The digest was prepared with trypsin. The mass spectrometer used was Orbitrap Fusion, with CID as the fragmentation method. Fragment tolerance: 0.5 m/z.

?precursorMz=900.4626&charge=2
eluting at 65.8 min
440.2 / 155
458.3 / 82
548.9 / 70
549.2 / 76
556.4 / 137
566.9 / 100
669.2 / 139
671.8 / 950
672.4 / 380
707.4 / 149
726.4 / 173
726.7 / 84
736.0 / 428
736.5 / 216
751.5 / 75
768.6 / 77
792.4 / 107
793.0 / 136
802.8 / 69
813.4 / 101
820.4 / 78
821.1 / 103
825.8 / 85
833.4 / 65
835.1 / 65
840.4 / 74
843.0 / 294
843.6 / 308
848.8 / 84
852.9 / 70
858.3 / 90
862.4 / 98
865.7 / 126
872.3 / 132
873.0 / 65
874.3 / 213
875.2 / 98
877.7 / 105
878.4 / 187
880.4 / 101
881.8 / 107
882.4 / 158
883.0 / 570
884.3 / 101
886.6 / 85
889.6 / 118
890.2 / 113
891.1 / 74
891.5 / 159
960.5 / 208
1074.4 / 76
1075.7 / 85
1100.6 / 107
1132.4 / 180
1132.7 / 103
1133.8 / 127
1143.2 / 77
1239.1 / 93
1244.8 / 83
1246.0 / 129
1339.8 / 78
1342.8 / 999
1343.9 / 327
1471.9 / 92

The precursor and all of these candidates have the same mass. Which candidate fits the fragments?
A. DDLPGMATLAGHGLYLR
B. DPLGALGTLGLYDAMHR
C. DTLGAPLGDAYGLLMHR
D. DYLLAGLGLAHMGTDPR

Pick C, DTLGAPLGDAYGLLMHR. In terms of matched b and y ions, the counts are 4 for A, 5 for B, 20 for C and 4 for D.

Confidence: firm, 99%
Peak assignments: 440.2 [b5-H2O+] | 458.3 [b5+] | 556.4 [y4+] | 566.9 [y10++] | 669.2 [y5+] | 671.8 [y12++] | 707.4 [b8-H2O+ or y13++] | 726.4 [y6+] | 736.0 [y14++] | 792.4 [y15++] | 840.4 [b9+] | 843.0 [y16++] | 889.6 [y7+] | 891.5 [parent-H2O++] | 960.5 [y8+] | 1074.4 [b11+] | 1075.7 [y9+] | 1132.4 [y10+] | 1339.8 [b14-H2O+] | 1342.8 [y12+] | 1343.9 [y12+ 13C]